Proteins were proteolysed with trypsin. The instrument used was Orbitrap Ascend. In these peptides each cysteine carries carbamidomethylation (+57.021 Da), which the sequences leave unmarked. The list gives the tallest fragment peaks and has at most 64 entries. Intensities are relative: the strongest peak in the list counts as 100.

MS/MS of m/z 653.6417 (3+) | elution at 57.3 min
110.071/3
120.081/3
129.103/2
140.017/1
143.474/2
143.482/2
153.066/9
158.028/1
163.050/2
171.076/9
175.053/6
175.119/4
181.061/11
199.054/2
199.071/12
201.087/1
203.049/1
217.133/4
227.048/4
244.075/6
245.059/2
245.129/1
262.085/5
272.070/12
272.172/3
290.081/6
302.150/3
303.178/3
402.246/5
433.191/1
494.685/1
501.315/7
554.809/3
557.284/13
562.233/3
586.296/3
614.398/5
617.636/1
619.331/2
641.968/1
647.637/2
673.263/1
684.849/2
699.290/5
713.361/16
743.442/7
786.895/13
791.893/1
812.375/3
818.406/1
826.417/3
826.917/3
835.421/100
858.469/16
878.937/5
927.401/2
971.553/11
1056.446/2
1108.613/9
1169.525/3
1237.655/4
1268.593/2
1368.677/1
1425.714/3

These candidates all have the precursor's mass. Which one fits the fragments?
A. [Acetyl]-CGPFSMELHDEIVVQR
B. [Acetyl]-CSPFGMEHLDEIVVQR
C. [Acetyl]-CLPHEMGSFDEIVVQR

Candidate B.

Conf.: probable
Peak labels: 175.12: y1; 303.18: y2; 402.25: y3; 501.32: y4; 614.40: y5; 743.44: y6; 858.47: y7; 971.55: y8; 1108.61: y9; 554.81: y9^2+; 1237.66: y10; 619.33: y10^2+; 684.85: y11^2+; 1425.71: y12; 713.36: y12^2+; 786.90: y13^2+; 835.42: y14^2+; 557.28: y14^3+; 878.94: y15^2+; 586.30: y15^3+; 203.05: b1; 290.08: b2; 494.69: b8^2+; 673.26: b11^2+; 826.42: y14-18^2+; 272.07: b2-18; 175.05: a1; 262.09: a2; 647.64: p-18^3+; 217.13: int(PF-28); 245.13: int(PF); 302.15: int(PFG); 433.19: int(PFGM); 562.23: int(PFGME); 699.29: int(PFGMEH); 110.07: imm(H); 120.08: imm(F); 826.92: y14-18^2+ 13C